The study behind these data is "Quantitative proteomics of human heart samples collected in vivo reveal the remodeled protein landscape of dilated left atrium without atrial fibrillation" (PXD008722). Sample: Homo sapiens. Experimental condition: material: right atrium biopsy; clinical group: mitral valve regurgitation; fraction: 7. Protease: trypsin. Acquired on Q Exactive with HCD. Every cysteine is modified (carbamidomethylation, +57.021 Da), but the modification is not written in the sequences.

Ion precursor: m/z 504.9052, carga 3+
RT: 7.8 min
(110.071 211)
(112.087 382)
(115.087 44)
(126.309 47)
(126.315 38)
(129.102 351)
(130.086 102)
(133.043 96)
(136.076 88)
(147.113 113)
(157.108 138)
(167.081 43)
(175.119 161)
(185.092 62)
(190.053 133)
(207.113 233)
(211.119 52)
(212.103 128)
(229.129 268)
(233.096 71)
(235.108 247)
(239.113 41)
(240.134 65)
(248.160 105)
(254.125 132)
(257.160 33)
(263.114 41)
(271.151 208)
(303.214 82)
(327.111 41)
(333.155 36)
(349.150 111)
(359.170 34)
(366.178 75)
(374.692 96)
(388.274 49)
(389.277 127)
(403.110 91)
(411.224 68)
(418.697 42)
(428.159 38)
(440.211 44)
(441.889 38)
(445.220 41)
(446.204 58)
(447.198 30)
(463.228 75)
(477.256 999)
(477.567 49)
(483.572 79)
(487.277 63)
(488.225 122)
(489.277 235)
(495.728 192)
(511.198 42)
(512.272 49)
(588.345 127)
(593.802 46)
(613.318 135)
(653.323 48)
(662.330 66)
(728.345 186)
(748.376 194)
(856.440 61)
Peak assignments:
- y1, 147.113
- y2, 248.160
- y3, 411.224
- y4, 512.272
- y5, 613.318
- y6, 728.345
- y7, 856.440
- y10++, 593.802
- y11++, 662.330
- y11+++, 441.889
- b1, 190.053
- b2, 327.111
- b3, 428.159
- y1-H2O, 129.102
- y1-NH3, 130.086
- y11-H2O++, 653.323
- b2-CH4SO, 263.114
- b4-H2O, 511.198
- precursor-CH4SO+++, 483.572
- H immonium, 110.071
- Y immonium, 136.076
Possible sequences:
- [Acetyl]-M[Oxidation]HTTQKDTTYTK: confident
Molecular formula: C63H101N17O24S
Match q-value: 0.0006
From protein: RNA-binding protein 24 (RBM24, Q9BX46)
Position in protein: 1-12
Organism: Homo sapiens
Measured neutral mass: 1511.694 Da
Order not shown by the fragments: T4-Q5